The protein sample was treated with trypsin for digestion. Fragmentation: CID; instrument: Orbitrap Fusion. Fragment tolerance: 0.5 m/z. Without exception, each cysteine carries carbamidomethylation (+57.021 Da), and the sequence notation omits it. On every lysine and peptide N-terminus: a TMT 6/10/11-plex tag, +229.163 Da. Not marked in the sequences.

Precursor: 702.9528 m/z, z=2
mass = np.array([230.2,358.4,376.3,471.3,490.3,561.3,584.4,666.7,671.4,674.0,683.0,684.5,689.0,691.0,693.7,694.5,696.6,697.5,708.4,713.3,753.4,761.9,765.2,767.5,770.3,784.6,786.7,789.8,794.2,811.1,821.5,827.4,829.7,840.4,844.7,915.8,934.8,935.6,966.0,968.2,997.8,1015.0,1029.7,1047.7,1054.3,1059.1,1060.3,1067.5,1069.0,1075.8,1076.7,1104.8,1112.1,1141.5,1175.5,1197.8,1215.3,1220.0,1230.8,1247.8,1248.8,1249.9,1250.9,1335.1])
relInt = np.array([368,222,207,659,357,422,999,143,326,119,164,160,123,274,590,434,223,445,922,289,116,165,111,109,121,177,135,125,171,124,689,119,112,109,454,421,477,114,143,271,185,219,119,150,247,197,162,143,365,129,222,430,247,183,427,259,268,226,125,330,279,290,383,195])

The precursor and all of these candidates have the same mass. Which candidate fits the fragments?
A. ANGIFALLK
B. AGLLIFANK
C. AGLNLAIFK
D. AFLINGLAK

It's B: AGLLIFANK. In terms of matched b and y ions, the counts are 3 for A, 15 for B, 7 for C and 6 for D.

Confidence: very high
Fragment annotation: {"358.4": "b2 or y1-H2O", "376.3": "y1", "471.3": "b3", "490.3": "y2", "561.3": "y3", "584.4": "b4", "693.7": "parent-H2O++", "697.5": "b5", "708.4": "y4", "821.5": "y5", "844.7": "b6", "934.8": "y6", "935.6": "y6 M+1", "1029.7": "b8", "1047.7": "y7", "1104.8": "y8"}